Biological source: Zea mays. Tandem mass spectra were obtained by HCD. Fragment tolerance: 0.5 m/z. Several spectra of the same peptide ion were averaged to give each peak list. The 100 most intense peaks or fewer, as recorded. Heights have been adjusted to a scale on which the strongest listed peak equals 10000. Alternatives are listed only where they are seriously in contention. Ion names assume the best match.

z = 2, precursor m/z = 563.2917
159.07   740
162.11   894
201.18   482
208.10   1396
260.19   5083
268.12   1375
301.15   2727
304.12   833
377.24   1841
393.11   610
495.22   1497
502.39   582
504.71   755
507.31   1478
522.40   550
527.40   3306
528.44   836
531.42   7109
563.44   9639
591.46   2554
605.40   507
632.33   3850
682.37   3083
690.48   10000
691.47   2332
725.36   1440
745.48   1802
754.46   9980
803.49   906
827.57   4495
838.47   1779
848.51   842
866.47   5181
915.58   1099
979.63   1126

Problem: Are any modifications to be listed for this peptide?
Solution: Yes, as follows: oxidation on M5.

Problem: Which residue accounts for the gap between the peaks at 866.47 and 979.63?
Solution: The match is leucine or isoleucine (L/I): gap 113.16, residue mass 113.08.

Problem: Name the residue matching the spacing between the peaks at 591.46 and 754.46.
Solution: Subtraction gives 163.00, which matches the residue mass of tyrosine (Y) (163.06).

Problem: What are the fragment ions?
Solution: 260.19 [y2] | 268.12 [b4 2+] | 377.24 [b6 2+] | 507.31 [a4] | 591.46 [y5] | 682.37 [b5] | 725.36 [a6] | 754.46 [y6] | 838.47 [a7] | 848.51 [b7-H2O] | 866.47 [b7] | 979.63 [b8]

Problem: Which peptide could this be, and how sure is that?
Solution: SFHYM(+15.99)ALLK (99%)

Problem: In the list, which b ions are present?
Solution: b4, b5, b6, b7 and b8.